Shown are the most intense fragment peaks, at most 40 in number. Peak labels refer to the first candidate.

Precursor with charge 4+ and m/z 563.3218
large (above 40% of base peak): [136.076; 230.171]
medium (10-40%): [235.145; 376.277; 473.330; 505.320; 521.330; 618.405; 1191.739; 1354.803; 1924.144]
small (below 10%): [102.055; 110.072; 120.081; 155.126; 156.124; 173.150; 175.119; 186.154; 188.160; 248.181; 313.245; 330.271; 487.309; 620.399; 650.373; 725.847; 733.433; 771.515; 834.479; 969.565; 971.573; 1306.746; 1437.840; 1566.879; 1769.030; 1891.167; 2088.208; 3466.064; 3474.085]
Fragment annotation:
m/z 102.055: Imm-E
m/z 136.076: Imm-Y
m/z 230.171: intact tag
m/z 235.145: a(2)
m/z 376.277: y(1)
m/z 487.309: y(2)-H2O
m/z 505.320: y(2)
m/z 618.405: y(3)
m/z 620.399: b(3)
m/z 650.373: internal-YK(tmt)E
m/z 733.433: y(4)
m/z 834.479: y(5)
m/z 1191.739: y(6)
m/z 1354.803: y(7)
m/z 1437.840: y(8)-CH4SO
m/z 1566.879: y(9)-CH4SO
m/z 1924.144: y(10)-CH4SO
Potential peptides:
1. VYK(tmt)EM(ox)YK(tmt)TDLEK(tmt) [high]
Modified residues: a TMT 6/10/11-plex tag on K3, oxidation on M5, a TMT 6/10/11-plex tag on K7 and a TMT 6/10/11-plex tag on K12; Elemental formula: C94[13C]12H171N18[15N]3O29S; Calculated monoisotopic mass: 2249.2586 Da; Explained intensity: 68%; Observed mass: 2249.258 Da

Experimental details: Sample species: Homo sapiens. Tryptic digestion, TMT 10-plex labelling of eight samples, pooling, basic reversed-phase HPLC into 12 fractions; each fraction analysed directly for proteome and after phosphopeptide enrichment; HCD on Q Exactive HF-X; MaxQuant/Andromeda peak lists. Conditions of this sample: strain: iPSC line with NKX2-1 GFP and SFTPC tdTomato reporters; material: iPSC-derived alveolar epithelial type 2 cells; genotype: doxycycline-inducible KRAS G12D in AAVS1; extract: whole proteome; tmt mix: doxycycline vs vehicle. Enzymatic digestion was performed using trypsin. Spectrometer: Q Exactive HF-X. Charge deconvolution was applied to those fragments whose charge was readable.